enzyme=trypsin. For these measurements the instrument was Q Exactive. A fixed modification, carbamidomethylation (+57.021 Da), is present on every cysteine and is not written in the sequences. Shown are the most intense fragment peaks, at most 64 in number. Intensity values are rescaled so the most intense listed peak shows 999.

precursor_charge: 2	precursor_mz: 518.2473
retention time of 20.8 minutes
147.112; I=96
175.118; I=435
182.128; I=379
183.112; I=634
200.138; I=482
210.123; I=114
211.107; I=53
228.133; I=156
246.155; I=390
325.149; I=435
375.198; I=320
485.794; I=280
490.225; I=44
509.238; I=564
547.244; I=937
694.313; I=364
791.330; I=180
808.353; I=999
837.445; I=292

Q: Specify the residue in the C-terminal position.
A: Arginine, written R.

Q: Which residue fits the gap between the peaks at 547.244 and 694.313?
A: The distance between the peaks is 147.069, which fits the residue mass of phenylalanine (F), 147.068.

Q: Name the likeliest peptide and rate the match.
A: QVNFGDEAR
Posterior probability: 0.99
Also possible: none found

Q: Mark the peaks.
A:
- y7, 808.353
- y5, 547.244
- prec-18^2+, 509.238
- a2, 200.138
- y1, 175.118
- b3-17, 325.149
- y2, 246.155
- y6, 694.313
- y3, 375.198
- y7-17, 791.330
- b2, 228.133
- b2-18, 210.123
- b2-17, 211.107
- y4, 490.225

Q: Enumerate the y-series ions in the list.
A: y1, y2, y3, y4, y5, y6 and y7.

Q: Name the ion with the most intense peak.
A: That peak, m/z 808.353, is y7: the last 7 residues (NFGDEAR), charge 1+.